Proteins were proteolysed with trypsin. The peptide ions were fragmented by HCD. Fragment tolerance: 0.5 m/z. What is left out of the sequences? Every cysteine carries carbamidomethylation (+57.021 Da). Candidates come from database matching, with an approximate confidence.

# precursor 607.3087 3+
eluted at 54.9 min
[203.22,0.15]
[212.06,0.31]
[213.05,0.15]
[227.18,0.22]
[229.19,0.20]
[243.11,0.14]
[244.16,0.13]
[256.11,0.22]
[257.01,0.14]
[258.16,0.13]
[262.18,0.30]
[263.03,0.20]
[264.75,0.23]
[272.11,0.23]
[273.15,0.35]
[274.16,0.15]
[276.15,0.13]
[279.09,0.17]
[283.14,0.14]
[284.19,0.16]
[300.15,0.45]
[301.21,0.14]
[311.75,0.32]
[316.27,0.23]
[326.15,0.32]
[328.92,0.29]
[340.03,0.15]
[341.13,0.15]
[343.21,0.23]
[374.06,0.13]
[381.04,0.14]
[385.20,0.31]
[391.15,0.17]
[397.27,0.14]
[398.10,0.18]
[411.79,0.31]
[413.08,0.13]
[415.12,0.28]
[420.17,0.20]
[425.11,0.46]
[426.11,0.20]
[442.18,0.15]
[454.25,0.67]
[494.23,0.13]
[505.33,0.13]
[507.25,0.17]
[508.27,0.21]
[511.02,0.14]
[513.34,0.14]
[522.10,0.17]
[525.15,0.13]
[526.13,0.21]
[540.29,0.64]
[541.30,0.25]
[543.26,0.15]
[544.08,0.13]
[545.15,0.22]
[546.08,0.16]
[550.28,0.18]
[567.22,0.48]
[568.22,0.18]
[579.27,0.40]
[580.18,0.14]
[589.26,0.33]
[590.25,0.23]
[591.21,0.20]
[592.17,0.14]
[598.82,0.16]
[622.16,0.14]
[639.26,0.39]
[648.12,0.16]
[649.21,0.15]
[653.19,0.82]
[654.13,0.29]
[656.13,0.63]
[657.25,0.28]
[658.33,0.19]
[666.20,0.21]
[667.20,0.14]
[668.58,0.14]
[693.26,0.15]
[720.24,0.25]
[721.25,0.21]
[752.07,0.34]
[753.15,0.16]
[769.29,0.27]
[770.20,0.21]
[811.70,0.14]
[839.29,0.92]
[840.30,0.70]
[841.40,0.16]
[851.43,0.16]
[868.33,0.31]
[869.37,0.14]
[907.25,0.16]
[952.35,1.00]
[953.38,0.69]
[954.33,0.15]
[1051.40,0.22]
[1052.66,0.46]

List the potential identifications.
1. MAPNNQLVIWLDYDK (confidence 99%)

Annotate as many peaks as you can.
[(262.18, "y2"), (300.15, "b3"), (385.20, "b7++"), (425.11, "y3"), (522.10, "y4-H2O"), (526.13, "y8++"), (540.29, "y4"), (541.30, "y4 13C"), (653.19, "y5"), (654.13, "y5 13C"), (656.13, "b6"), (657.25, "b6 13C"), (769.29, "b7"), (839.29, "y6"), (868.33, "b8"), (869.37, "b8 13C"), (952.35, "y7"), (953.38, "y7 13C"), (1051.40, "y8")]

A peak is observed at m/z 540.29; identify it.
m/z 540.29 is y4: the last 4 residues (DYDK), charge 1+.

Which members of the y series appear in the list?
y2, y3, y4, y5, y6, y7 and y8.